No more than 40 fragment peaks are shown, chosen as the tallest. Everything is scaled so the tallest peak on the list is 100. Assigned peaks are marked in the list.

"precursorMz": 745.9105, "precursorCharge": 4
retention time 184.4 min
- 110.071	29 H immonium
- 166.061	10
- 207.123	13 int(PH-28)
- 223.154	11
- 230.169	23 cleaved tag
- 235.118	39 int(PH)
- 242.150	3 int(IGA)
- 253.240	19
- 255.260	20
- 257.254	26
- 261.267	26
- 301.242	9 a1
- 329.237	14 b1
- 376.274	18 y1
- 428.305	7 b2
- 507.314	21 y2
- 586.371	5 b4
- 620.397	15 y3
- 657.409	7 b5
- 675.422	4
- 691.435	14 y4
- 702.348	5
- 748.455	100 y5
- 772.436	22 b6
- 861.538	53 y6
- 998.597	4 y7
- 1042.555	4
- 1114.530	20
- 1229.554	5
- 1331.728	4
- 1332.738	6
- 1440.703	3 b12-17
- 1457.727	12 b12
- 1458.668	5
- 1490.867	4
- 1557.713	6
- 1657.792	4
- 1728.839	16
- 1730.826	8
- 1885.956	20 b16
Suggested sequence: (+229.16)-VVGTAN(+0.98)GRDLDEILSDPHIGALMK(+229.16) (98%)
Modifications: a TMT 6/10/11-plex tag on the N-terminus, deamidation on N6 and a TMT 6/10/11-plex tag on K24
Calculated mass: 2979.6105 Da
Mass error: +0.8 ppm
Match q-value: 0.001
Source protein: MAGUK p55 subfamily member 6 (MGAL_10B005294, A0A8B6DCW7)
Taxon: Mytilus galloprovincialis
Precursor neutral mass: 2979.613 Da

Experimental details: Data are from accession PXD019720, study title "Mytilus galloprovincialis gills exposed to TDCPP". Organism of origin: Mytilus galloprovincialis. Sample details: run type: fraction series; material: gills; mixed conditions: control, solvent control (acetone) and TDCPP 10 µg/L at 7 and 28 days; extract: high pH reversed-phase peptide fraction; fraction: fraction 5. Digestion of the proteins employed trypsin. The mass spectrometer was LTQ Orbitrap Elite.